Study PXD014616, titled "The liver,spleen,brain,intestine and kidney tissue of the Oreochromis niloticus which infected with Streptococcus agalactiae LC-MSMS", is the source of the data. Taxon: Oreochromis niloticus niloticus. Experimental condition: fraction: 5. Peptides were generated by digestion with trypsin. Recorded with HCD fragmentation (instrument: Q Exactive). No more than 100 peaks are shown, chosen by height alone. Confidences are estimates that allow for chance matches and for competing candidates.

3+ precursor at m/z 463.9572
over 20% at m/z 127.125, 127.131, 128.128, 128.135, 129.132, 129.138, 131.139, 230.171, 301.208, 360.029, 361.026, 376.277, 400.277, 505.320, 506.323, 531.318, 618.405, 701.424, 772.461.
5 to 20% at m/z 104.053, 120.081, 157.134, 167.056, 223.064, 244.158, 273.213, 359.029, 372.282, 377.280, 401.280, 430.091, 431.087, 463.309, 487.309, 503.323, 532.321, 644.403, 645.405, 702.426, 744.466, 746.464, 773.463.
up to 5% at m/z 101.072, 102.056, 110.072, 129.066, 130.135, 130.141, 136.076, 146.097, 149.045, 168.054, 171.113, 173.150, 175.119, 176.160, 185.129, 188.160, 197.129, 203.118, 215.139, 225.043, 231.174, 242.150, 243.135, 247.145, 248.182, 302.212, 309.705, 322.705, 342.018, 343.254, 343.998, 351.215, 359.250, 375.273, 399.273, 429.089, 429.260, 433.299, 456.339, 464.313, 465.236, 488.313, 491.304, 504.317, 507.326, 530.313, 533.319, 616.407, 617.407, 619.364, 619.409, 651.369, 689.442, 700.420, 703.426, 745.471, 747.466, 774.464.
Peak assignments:
376.277,y1
505.320,y2
618.405,y3
309.705,y3^2
689.442,y4
746.464,y5
301.208,b1
400.277,b2
531.318,b3
644.403,b4
701.424,b5
772.461,b6
359.250,y1-17
487.309,y2-18
244.158,y2-18^2
273.213,a1
372.282,a2
503.323,a3
616.407,a4
744.466,a6
101.072,internal GA-28
129.066,internal GA
157.134,internal AI-28
171.113,internal IG
185.129,internal AI
215.139,internal IE-28
242.150,internal IGA
243.135,internal IE
102.056,imm E
104.053,imm M
230.171,tag ion
127.125,reporter ion
127.131,reporter ion
128.128,reporter ion
128.135,reporter ion
129.132,reporter ion
129.138,reporter ion
130.135,reporter ion
130.141,reporter ion
131.139,reporter ion
231.174,tag ion M+1
302.212,b1 M+1
377.280,y1 M+1
401.280,b2 M+1
488.313,y2-18 M+1
506.323,y2 M+1
507.326,y2 M+2
532.321,b3 M+1
617.407,a4 M+1
619.409,y3 M+1
645.405,b4 M+1
702.426,b5 M+1
703.426,b5 M+2
745.471,a6 M+1
747.466,y5 M+1
773.463,b6 M+1
774.464,b6 M+2
Candidate peptides:
1) (tmt)-AVMIGAIEK(tmt): firm, 99%
Formula: C57[13C]8H114N12[15N]2O16S | Monoisotopic mass: 1388.8467 Da | Mass error: +2.2 ppm | Intensity explained: 80% | Protein match: Splicing factor 3B subunit 3 (SF3B3, I3JYZ8) | Organism: Oreochromis niloticus | Observed mass: 1388.850 Da | Order not shown by the fragments: none